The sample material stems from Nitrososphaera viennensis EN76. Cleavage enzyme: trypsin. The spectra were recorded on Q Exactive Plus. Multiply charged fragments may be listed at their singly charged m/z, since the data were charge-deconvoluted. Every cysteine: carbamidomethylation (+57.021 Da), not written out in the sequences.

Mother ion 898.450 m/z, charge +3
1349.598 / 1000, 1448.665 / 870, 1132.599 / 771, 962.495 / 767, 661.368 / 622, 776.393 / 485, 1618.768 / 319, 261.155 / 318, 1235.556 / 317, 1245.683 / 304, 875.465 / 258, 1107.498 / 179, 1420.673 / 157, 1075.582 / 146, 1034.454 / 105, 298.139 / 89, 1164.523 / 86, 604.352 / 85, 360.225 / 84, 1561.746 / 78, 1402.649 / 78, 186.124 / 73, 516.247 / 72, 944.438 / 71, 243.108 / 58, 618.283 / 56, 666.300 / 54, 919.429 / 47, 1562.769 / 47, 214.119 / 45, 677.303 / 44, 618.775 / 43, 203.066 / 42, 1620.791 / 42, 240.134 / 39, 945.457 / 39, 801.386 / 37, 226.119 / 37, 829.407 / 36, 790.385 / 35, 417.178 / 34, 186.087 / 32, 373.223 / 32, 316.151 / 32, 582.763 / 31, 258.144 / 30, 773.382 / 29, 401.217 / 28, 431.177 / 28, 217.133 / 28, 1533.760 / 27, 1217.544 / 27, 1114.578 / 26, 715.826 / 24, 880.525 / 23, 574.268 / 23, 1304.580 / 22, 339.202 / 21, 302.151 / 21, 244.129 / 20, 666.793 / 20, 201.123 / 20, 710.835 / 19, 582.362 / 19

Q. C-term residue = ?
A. Lysine, K.

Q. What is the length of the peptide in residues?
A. 25 residues.

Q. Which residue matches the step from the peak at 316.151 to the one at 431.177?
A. The distance between the peaks is 115.026, which fits the residue mass of aspartate (D), 115.027.

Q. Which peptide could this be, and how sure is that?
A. DSLDELRDYGANVLGISVDGPFVNK - 99%

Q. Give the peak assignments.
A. 1349.60 b12, 1448.67 b13, 1132.60 y11, 962.50 y9, 661.37 y6, 776.39 y7, 1618.77 b15, 261.16 y2, 1235.56 b11, 1245.68 y12, 875.47 y8, 1107.50 b9, 1420.67 a13, 1075.58 y10, 298.14 b3-H2O, 1164.52 b10, 604.35 y5, 360.23 y3, 1561.75 b14, 186.12 int NV-CO, 944.44 b8, 243.11 int GAN, 618.28 b11 2+, 666.30 b12-H2O 2+, 214.12 int NV, 203.07 b2, 240.13 int GIS-H2O, 801.39 b15-NH3 2+, 829.41 b7, 417.18 int DGPF, 186.09 int AN, 316.15 b3, 582.76 b10 2+, 258.14 int GIS, 401.22 int GPFV, 431.18 b4, 1533.76 a14, 1217.54 b11-H2O, 715.83 b13-H2O 2+, 302.15 int GPF, 244.13 y2-NH3, 666.79 b12-NH3 2+, 201.12 int SL

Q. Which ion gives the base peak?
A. You are looking at b12 at m/z 1349.598, which corresponds to the first 12 residues (DSLDELRDYGAN), charge 1+.

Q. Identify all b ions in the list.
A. b2, b3, b4, b7, b8, b9, b10, b11, b12, b13, b14 and b15.